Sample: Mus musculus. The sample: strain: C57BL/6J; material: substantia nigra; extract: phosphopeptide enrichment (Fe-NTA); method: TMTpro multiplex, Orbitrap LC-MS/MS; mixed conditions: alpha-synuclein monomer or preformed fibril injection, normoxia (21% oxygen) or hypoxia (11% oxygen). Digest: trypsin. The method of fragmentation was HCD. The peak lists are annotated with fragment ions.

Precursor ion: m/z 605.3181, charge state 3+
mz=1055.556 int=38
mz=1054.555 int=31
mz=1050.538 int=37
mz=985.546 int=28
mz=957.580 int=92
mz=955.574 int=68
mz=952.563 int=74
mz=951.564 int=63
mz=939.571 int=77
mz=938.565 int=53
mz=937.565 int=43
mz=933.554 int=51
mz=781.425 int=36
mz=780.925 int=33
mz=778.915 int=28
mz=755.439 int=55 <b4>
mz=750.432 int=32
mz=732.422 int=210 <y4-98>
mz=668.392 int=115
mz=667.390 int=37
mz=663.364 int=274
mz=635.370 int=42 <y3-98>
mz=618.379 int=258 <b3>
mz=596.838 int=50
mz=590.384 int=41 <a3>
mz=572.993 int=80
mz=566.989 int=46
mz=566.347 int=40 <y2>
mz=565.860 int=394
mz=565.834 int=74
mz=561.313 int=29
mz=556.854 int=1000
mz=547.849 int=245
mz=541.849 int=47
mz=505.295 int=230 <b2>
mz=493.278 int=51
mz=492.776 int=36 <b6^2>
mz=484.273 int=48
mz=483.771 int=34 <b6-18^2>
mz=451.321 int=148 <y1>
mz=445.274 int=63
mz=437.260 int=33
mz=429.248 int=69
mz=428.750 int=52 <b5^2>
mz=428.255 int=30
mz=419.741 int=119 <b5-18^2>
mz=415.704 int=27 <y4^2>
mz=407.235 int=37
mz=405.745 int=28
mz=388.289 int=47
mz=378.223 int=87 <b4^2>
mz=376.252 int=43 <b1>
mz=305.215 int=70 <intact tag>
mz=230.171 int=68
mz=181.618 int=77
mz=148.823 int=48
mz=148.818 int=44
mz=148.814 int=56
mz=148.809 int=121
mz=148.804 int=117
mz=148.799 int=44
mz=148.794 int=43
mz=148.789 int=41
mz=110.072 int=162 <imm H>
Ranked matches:
  [TMTpro]-AEIHTQPS[Phospho]DK[TMTpro] (favoured)
  [TMTpro]-AEIHT[Phospho]QPSDK[TMTpro] (outside chance)
Too few site-determining ions to place the modification firmly.
Taxon: Mus musculus; Observed mass: 1812.932 Da